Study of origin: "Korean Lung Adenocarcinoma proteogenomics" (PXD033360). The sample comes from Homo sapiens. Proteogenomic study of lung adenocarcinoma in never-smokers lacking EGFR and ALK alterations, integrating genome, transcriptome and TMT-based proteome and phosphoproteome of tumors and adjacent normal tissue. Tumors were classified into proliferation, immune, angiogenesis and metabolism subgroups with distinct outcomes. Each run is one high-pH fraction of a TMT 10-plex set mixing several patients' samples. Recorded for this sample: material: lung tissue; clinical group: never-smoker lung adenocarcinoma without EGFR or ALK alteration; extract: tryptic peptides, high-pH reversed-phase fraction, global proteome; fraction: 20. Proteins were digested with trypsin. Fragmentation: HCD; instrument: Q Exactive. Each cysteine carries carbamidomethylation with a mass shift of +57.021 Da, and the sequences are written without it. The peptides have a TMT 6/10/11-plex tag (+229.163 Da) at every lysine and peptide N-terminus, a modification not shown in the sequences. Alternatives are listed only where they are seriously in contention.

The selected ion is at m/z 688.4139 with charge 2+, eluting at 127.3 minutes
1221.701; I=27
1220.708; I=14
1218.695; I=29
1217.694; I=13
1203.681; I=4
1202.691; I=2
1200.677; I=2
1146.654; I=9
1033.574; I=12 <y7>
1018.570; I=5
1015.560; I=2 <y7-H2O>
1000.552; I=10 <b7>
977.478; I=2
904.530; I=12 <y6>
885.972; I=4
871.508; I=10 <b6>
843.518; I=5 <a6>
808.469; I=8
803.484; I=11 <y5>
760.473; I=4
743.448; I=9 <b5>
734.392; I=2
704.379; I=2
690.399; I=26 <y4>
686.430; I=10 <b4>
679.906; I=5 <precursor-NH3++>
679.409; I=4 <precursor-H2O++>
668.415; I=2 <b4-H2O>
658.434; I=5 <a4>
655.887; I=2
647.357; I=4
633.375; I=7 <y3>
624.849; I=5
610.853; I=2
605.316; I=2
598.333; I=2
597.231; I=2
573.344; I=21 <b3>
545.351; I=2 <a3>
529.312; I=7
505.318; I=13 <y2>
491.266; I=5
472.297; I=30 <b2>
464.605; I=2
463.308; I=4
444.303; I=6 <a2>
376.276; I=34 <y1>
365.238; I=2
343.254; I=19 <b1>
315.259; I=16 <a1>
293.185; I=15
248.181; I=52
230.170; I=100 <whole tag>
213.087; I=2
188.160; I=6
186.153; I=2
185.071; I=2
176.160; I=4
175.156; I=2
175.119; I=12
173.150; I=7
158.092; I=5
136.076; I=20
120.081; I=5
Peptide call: LETLGQEK (prob. 99%)
Mods: only the fixed ones; Elemental formula: C55[13C]8H108N12[15N]2O19; Calculated monoisotopic mass: 1374.8124 Da; Matched intensity: 55%; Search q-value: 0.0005; Organism: Homo sapiens; Specificity: one end was not made by the enzyme